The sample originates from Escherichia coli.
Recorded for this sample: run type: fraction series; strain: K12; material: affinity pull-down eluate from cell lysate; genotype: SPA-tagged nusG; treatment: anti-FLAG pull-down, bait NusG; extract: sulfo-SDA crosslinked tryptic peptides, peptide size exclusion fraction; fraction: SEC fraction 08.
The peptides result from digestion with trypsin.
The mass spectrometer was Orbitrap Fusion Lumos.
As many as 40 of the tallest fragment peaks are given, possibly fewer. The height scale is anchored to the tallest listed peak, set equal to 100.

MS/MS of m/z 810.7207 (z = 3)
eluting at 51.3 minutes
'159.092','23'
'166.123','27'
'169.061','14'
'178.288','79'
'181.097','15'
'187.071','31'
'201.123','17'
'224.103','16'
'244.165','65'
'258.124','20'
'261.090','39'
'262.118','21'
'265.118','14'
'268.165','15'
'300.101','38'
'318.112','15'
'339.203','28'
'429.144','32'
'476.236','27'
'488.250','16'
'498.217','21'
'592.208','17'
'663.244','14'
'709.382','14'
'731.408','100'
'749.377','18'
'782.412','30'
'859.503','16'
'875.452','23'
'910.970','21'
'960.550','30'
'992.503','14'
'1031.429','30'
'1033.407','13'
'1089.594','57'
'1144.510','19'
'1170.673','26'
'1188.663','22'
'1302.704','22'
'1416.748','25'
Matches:
1) EGMEYAWFNNVETKPGIGYPK [99%]
Molecular formula: C112H160N26O33S
Calculated mass: 2429.1362 Da
Mass error: +1.7 ppm
Matched intensity: 66%
Bonds covered: 14 of 20
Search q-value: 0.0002
From protein: Respiratory nitrate reductase 2 beta chain (narY, P19318)
Protein positions: 34-54
Protein's organism: Escherichia coli
Precursor neutral mass: 2429.140 Da
Ions assigned: 244.165 (y2 +PK), 731.408 (y7), 859.503 (y8 +K), 960.550 (y9 +T), 1089.594 (y10 +E), 1188.663 (y11 +V), 1302.704 (y12 +N), 1416.748 (y13 +N), 782.412 (y14^2 +F), 875.452 (y15^2 +W), 910.970 (y16^2 +A), 992.503 (y17^2 +Y), 187.071 (b2 +EG), 318.112 (b3 +M), 169.061 (b2-18), 300.101 (b3-18), 429.144 (b4-18), 592.208 (b5-18), 663.244 (b6-18), 258.124 (internal AW), 261.090 (internal ME), 262.118 (internal FN), 268.165 (internal PGI), 488.250 (internal PGIGY), 159.092 (Imm-W)